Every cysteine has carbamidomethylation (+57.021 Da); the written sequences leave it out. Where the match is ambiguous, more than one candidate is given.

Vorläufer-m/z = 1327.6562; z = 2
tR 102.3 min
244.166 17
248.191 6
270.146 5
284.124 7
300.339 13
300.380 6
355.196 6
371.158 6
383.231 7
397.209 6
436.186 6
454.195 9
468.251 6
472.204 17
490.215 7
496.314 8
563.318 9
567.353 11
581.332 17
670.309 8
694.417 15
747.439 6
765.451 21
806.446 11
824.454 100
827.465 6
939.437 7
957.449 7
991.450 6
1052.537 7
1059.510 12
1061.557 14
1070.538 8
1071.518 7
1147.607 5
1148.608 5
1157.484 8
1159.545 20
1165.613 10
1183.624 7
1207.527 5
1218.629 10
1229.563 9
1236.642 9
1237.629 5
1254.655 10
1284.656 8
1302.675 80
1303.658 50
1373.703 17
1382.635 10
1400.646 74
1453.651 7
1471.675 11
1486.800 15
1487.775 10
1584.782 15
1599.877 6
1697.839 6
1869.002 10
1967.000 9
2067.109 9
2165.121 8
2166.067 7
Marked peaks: 244.166 -> y2, 270.146 -> internal-PTA, 355.196 -> y3-H2O, 371.158 -> b4-H2O, 383.231 -> internal-PTAI, 397.209 -> internal-TPTP, 472.204 -> b5-H2O, 490.215 -> b5, 496.314 -> internal-PTAIL, 567.353 -> internal-PTAILA, 581.332 -> internal-PTPTAI, 670.309 -> b7-H2O, 806.446 -> y8-H2O, 824.454 -> y8, 939.437 -> b10-H2O, 957.449 -> b10, 991.450 -> y9, 1052.537 -> b11-H2O, 1061.557 -> y11-H3PO4, 1070.538 -> b11, 1148.608 -> y12-H3PO4, 1159.545 -> y11, 1165.613 -> b12-H2O, 1183.624 -> b12, 1229.563 -> y12-NH3, 1236.642 -> b13-H2O, 1254.655 -> b13, 1302.675 -> y14-H3PO4, 1373.703 -> y15-H3PO4, 1382.635 -> y14-H2O, 1400.646 -> y14, 1453.651 -> y15-H2O, 1471.675 -> y15, 1486.800 -> y16-H3PO4, 1584.782 -> y16, 1599.877 -> y17-H3PO4, 1697.839 -> y17, 1869.002 -> y20-H3PO4, 1967.000 -> y20, 2067.109 -> y22-H3PO4, 2165.121 -> y22
Peptide candidates: {"ADTTTPTPTAILAPGSPAS(+79.97)PPGSLEPK": "fairly confident"}
Elemental formula: C113H185N28O43P
Calculated monoisotopic mass: 2653.2888 Da
Precursor error: +3.4 ppm
Share of listed intensity explained: 72%
Protein match: Bromodomain-containing protein 2 (BRD2, P25440)
Protein positions: 283-309
Species: Homo sapiens
Precursor neutral mass: 2653.298 Da
Order not shown by the fragments: A1-T5, P6-T7, P8-A10, P14-S16, P17-A18, P20-E25, P26-K27

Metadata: Taxonomy: Homo sapiens. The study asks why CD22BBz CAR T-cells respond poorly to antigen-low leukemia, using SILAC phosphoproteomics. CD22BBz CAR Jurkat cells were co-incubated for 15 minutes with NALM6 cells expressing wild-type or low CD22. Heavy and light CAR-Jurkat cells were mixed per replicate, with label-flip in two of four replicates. The peptides come from proteins digested with trypsin. Fragmentation was carried out by HCD, with Q Exactive HF-X as the instrument.